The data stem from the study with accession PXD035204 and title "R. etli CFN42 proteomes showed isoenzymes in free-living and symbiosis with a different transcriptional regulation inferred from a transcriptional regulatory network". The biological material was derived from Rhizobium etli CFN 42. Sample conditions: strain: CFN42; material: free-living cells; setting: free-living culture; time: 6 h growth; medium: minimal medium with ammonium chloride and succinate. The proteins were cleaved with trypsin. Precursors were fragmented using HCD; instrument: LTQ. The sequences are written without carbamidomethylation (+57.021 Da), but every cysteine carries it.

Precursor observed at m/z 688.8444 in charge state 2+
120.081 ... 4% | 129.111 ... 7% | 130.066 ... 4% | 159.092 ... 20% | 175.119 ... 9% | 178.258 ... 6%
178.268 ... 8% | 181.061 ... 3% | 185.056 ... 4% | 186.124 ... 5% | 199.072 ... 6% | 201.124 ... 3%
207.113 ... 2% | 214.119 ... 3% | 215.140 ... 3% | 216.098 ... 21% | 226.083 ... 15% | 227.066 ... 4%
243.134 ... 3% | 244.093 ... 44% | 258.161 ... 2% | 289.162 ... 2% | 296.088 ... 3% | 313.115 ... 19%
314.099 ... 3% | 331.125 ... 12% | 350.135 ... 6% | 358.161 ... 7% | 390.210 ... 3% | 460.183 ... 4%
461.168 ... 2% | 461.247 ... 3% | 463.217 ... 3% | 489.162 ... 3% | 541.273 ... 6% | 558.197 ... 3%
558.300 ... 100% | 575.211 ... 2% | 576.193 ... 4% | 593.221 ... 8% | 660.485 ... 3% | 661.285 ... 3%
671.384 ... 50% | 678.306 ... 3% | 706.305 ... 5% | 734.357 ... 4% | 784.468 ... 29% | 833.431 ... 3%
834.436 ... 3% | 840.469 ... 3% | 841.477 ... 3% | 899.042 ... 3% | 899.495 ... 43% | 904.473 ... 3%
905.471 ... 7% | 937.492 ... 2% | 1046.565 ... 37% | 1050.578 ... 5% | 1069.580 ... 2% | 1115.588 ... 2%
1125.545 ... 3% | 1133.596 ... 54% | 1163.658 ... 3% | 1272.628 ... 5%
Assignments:
558.300	y_5
1133.596	y_10
671.384	y_6
244.093	b_2
899.495	y_8
1046.565	y_9
784.468	y_7
216.098	a_2
313.115	b_3-H2O
226.083	b_2-H2O
331.125	b_3
175.119	y_1
593.221	b_5
350.135	int SFD
541.273	y_5-NH3
706.305	b_6
460.183	b_4-H2O
576.193	b_5-NH3
227.066	b_2-NH3
120.081	imm. F
463.217	int SFDI
314.099	b_3-NH3
390.210	y_3
678.306	a_6
461.247	y_4
1115.588	y_10-H2O
461.168	b_4-NH3
575.211	b_5-H2O
First choice: NESFDILPASQR
Estimated confidence: 99%
Other candidates: -
Modified residues: none; Elemental formula: C59H93N17O21; Theoretical neutral mass: 1375.6732 Da; Precursor mass error: +0.8 ppm; Share of listed intensity explained: 76%; Backbone bonds with an ion: 9 of 11; Protein: Glucose-1-phosphate adenylyltransferase (glgC, Q2K486); Residues: 89-100; Species: Rhizobium etli; Precursor neutral mass: 1375.674 Da; Order not shown by the fragments: N1-E2, S10-Q11